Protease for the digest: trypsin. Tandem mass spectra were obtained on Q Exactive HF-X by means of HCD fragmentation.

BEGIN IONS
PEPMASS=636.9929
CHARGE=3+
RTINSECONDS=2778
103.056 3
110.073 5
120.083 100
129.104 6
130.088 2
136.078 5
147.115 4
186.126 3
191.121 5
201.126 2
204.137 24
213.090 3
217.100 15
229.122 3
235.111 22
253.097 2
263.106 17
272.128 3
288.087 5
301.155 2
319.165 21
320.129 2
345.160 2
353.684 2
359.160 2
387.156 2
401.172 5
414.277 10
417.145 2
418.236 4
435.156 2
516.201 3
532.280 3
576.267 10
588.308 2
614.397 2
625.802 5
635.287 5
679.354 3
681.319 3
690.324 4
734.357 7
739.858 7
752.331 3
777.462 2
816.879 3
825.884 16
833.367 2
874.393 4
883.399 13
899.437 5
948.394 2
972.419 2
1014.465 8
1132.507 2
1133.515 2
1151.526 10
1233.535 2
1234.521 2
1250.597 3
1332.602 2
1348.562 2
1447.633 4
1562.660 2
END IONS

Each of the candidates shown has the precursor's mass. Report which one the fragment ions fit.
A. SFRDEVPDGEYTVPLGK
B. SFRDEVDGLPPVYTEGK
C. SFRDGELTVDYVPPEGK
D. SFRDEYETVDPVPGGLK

Answer: A, SFRDEVPDGEYTVPLGK. Matching b and y ions: 10 for A, 6 for B, 3 for C and 3 for D.

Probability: 0.99
Labelled peaks: F immonium (120.083) | y1-H2O (129.104) | y1-NH3 (130.088) | Y immonium (136.078) | y1 (147.115) | y2-H2O (186.126) | internal TV (201.126) | y2 (204.137) | internal PD (213.090) | b2-H2O (217.100) | internal EV (229.122) | b2 (235.111) | y4 (414.277) | y11^2 (588.308) | y6 (614.397) | b5 (635.287) | b6 (734.357) | y7 (777.462) | b10 (1132.507)